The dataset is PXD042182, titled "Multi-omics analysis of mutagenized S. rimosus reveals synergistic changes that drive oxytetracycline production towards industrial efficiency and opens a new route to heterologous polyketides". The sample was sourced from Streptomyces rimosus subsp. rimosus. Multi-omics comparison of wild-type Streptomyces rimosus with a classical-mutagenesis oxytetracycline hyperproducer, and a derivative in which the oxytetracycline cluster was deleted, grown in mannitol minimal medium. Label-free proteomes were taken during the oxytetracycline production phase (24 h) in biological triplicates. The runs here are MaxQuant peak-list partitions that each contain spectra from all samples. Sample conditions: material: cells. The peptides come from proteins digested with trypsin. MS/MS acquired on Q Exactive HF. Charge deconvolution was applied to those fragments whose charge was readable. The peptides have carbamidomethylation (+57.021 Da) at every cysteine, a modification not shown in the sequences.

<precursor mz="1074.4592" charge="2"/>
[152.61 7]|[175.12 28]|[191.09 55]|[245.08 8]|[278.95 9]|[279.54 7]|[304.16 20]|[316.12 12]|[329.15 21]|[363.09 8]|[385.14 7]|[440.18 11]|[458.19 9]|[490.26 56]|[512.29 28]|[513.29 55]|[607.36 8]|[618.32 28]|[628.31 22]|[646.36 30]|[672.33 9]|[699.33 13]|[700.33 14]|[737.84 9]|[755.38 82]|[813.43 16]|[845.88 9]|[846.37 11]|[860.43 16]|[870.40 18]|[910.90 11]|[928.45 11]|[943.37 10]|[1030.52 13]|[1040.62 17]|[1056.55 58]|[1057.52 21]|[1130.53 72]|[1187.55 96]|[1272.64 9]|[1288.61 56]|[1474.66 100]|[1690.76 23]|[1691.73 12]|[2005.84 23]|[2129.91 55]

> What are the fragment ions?
y(1)	175.12
y(2)	304.16
y(4)	490.26
y(5)	618.32
y(6)	755.38
y(7)	870.40
y(9)	1130.53
y(10)	1187.55
y(11)	1288.61
y(13)	1474.66
y(13)++	737.84
y(15)	1690.76
y(15)++	845.88
y(18)	2005.84
b(4)	329.15
b(5)	458.19
b(5)-H2O	440.18
b(10)-H2O	943.37
int. DE	245.08
int. ADE	316.12

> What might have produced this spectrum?
AAADESEGETGPYDHQSVER
Match confidence: 99%
Alternative assignments: none in contention

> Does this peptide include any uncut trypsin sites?
None were missed.

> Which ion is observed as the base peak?
m/z 1474.66 = y(13); the last 13 residues (GETGPYDHQSVER), charge 1+.

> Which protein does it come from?
Regulatory protein AfsR (afsR4, A0ABY3YZ93), residues 412 to 431.

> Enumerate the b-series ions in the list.
b4 and b5.